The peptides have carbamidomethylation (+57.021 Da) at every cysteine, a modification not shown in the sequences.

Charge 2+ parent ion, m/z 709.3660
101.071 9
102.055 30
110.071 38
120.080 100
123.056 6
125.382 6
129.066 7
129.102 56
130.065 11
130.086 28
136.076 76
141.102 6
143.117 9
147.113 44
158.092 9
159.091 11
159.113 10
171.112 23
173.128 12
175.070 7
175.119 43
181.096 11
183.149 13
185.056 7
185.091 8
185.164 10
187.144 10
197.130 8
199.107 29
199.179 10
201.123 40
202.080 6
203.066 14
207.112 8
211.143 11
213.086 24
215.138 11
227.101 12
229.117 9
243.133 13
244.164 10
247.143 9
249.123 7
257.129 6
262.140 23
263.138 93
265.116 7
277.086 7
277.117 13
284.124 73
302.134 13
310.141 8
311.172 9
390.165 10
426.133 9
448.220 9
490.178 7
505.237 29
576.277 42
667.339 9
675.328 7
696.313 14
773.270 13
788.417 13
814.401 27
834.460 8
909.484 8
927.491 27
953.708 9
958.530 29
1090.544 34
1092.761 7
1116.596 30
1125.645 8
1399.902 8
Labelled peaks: y1 +K (147.113), y2 +D (262.140), y3 +W (448.220), y4 +G (505.237), y5 +A (576.277), y7 +LV (788.417), y9 +GI (958.530), y11 +SA (1116.596), b2 +DS (203.066), b3 +V (302.134), y1-H2O (129.102), y1-NH3 (130.086), b2-H2O (185.056), b3-H2O (284.124), a2 (175.070), imm. W (159.091)
Sequence: DSVSAGILVAGWDK
Match probability: 99%
PTMs: none | Calculated monoisotopic mass: 1416.7249 Da | Mass error: -5.2 ppm | Share of listed intensity explained: 30% | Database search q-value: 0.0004 | Neutral mass: 1416.717 Da | Order taken from the database: D1-S2, S4-A5, G6-I7, L8-V9

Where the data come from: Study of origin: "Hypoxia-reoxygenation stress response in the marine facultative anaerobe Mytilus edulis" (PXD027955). The sample was obtained from Mytilus edulis. Conditions of this sample: material: digestive gland mitochondria; extract: phosphoprotein enrichment; treatment: normoxic control. Cleaved with trypsin. Instrument of acquisition: Q Exactive.